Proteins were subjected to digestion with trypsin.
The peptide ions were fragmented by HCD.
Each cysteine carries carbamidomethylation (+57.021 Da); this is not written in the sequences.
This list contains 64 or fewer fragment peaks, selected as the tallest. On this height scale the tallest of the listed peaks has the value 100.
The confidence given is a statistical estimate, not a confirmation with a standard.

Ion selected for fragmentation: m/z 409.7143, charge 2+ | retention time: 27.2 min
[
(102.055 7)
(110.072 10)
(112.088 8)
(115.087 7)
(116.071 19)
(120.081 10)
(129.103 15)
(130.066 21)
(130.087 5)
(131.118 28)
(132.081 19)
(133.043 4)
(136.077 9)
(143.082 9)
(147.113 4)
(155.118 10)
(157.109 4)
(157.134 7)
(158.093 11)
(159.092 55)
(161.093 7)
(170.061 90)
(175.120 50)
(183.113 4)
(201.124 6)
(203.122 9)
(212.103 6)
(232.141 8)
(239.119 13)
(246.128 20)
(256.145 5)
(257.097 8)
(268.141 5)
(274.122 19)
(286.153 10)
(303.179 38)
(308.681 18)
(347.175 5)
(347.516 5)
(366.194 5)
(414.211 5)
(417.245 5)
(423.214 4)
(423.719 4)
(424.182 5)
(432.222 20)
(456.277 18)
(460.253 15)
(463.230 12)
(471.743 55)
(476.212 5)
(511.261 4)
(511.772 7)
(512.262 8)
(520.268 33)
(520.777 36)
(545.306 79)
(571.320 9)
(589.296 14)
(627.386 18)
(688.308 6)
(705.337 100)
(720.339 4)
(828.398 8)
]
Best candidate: SWELGAR 55%; SWLEGAR 20%
The order of two neighbouring residues is in doubt.
Neutral mass: 817.414 Da
Labelled peaks, assuming the first:
y1 +R 175.120
y3 +GA 303.179
y5 +EL 545.306
y6(2+) +W 366.194
b2 +SW 274.122
y1-H2O 157.109
y1-NH3 158.093
y3-NH3 286.153
a2 246.128
immonium E 102.055
immonium R-NH3 112.088
immonium W 159.092